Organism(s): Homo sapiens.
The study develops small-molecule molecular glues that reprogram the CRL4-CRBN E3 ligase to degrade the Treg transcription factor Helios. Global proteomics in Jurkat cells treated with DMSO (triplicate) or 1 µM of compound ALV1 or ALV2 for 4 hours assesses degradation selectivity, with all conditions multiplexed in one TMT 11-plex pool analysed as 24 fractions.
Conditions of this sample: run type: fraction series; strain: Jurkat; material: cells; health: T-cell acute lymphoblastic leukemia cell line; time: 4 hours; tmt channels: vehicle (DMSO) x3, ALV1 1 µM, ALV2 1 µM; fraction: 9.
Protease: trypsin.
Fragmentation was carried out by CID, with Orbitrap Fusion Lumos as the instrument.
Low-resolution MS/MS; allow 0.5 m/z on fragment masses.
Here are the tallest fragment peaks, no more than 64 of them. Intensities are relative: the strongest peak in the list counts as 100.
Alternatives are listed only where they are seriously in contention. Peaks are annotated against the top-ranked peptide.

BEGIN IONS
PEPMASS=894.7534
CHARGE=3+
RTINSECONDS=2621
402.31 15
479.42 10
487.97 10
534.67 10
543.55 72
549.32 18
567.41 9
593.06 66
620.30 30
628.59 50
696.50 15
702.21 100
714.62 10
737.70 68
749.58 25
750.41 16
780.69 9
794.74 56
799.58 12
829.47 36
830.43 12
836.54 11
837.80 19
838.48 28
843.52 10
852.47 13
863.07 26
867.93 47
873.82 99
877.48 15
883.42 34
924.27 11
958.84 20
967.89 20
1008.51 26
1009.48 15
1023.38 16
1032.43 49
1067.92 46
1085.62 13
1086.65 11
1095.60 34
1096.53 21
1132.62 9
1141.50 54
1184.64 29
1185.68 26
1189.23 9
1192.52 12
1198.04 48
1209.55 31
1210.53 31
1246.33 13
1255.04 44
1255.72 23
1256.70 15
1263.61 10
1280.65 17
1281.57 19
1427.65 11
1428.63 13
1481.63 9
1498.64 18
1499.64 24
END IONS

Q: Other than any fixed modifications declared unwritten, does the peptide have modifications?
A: Yes. Modification(s): a TMT 6/10/11-plex tag on the N-terminus, oxidation on M10 and oxidation on M19.

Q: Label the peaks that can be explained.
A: y3 = 402.31; y4 = 549.32; y5 = 620.30; y7 = 836.54; y9 = 1008.51; y10 = 1095.60; y11 = 1209.55; y12 = 1280.65; y13 = 1427.65; y13++ = 714.62; y14 = 1498.64; y15++ = 799.58; b3 = 567.41; b4 = 696.50; b5 = 843.52; b6++ = 479.42; b7 = 1085.62; b7++ = 543.55; b8 = 1184.64; b8++ = 593.06; b9 = 1255.72; b9++ = 628.59; b10++ = 702.21; b11++ = 737.70; b12++ = 794.74; b13++ = 837.80; b15++ = 924.27; b16++ = 967.89; b17++ = 1032.43; b18++ = 1067.92; b19++ = 1141.50; b20++ = 1198.04; b21++ = 1255.04; y11-NH3 = 1192.52; y12-NH3 = 1263.61; y14-NH3 = 1481.63; y9 isotope = 1009.48; b7 isotope = 1086.65; y10 isotope = 1096.53; b8 isotope = 1185.68; b9 isotope = 1256.70

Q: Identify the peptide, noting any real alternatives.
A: [TMT6plex]-HTVEFNQVAM[Oxidation]ANSDGSEAM[Oxidation]LNR, very strong, 99%

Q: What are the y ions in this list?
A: y3, y4, y5, y7, y9, y10, y11, y12, y13, y14 and y15.

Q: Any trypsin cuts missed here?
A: No site was missed.

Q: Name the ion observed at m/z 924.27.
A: Ion: b15++. m/z: 924.27. Corresponds to the first 15 residues (HTVEFNQVAMANSDG), charge 2+.

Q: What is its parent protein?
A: CCR4-NOT transcription complex subunit 6-like (CNOT6L, Q96LI5), residues 298 to 319.